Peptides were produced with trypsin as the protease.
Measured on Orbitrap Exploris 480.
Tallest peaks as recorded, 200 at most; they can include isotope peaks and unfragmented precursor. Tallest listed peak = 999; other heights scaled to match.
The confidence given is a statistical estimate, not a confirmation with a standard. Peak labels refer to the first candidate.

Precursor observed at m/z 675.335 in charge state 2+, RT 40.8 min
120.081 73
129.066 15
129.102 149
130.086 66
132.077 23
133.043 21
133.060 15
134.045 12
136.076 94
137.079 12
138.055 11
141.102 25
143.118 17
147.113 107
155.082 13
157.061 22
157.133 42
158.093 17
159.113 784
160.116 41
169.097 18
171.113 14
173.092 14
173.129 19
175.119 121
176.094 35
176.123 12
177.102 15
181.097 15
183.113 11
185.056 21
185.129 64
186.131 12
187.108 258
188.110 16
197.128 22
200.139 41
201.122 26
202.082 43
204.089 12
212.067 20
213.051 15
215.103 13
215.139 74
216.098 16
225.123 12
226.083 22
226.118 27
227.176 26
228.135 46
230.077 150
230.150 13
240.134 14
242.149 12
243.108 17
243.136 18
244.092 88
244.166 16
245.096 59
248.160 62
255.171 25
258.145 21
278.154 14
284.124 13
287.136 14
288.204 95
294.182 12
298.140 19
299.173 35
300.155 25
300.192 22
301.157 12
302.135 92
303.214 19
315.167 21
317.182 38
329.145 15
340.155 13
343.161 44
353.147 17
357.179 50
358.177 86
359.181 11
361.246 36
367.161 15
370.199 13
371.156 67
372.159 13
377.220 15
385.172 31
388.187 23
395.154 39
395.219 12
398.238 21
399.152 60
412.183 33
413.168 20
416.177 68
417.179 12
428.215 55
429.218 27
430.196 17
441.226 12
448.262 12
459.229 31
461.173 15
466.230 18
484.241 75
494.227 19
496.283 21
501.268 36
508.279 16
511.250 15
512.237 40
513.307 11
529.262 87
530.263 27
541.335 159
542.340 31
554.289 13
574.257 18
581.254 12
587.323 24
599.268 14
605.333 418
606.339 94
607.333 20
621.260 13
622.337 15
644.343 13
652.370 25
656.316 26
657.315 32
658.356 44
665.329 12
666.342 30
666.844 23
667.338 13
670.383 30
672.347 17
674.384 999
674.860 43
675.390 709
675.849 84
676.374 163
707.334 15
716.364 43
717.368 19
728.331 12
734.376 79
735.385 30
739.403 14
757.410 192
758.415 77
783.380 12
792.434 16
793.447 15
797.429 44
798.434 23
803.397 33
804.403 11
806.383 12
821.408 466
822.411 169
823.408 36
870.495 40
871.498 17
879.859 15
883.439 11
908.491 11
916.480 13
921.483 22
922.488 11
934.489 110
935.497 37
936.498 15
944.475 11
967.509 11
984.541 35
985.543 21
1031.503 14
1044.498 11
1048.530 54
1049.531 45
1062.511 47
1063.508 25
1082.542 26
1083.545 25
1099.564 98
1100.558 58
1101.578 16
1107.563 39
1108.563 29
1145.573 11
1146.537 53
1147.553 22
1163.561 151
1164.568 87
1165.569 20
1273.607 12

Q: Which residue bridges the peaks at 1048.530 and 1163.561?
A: Observed difference: 115.031. Matching residue: aspartate (D). Residue mass: 115.027.

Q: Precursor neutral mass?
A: (m/z − 1.00728) × 2 = 1348.655 Da.

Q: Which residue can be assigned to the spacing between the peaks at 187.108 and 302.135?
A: Gap 115.027: aspartate (D), residue mass 115.027.

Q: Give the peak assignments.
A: y1-H2O = 129.102; y1-NH3 = 130.086; y1 = 147.113; a2 = 159.113; a2 13C = 160.116; b2-H2O = 169.097; int LS-CO = 173.129; int LS-H2O = 183.113; b2 = 187.108; b2 13C = 188.110; int LT-H2O = 197.128; int NL-CO = 200.139; int LS = 201.122; int DN-CO = 202.082; int VD = 215.103; int LT = 215.139; int NL = 228.135; int DN = 230.077; y2-H2O = 230.150; int PM[+15.9949] = 245.096; y2 = 248.160; b3-H2O = 284.124; b3 = 302.135; int NLS = 315.167; int VDN = 329.145; int DNL = 343.161; int PM[+15.9949]L = 358.177; int PM[+15.9949]L 13C = 359.181; y3 = 361.246; b4-NH3 = 399.152; b4 = 416.177; b4 13C = 417.179; int DNLS = 430.196; int PM[+15.9949]LT = 459.229; int SEPM[+15.9949] = 461.173; a5 = 501.268; y4 = 508.279; b5-H2O = 511.250; b5-NH3 = 512.237; b5 = 529.262; b5 13C = 530.263; y5-CH4SO = 541.335; y5-CH4SO 13C = 542.340; y5-H2O = 587.323; b6-NH3 = 599.268; y5 = 605.333; y5 13C = 606.339; y6-H2O = 716.364; y6-H2O 13C = 717.368; y6 = 734.376; y6 13C = 735.385; y7-CH4SO = 757.410; y7-CH4SO 13C = 758.415; y7-H2O = 803.397; y7-H2O 13C = 804.403; y7 = 821.408; y7 13C = 822.411; y7 13C2 = 823.408; y8-CH4SO = 870.495; y8-CH4SO 13C = 871.498; y8-H2O = 916.480; y8 = 934.489; y8 13C = 935.497; y8 13C2 = 936.498; y9-CH4SO = 984.541; y9-CH4SO 13C = 985.543; y9-NH3 = 1031.503; y9 = 1048.530; y9 13C = 1049.531; y10-CH4SO = 1099.564; y10-CH4SO 13C = 1100.558; y10-NH3 = 1146.537; y10 = 1163.561; y10 13C = 1164.568; y10 13C2 = 1165.569

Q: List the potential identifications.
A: SVDNLSEPM[+15.9949]LTK
Estimated confidence: 0.99

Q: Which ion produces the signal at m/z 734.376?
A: Ion: y6. m/z: 734.376. Corresponds to the last 6 residues (EPMLTK), charge 1+.

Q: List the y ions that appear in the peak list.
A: y1, y2, y3, y4, y5, y6, y7, y8, y9 and y10.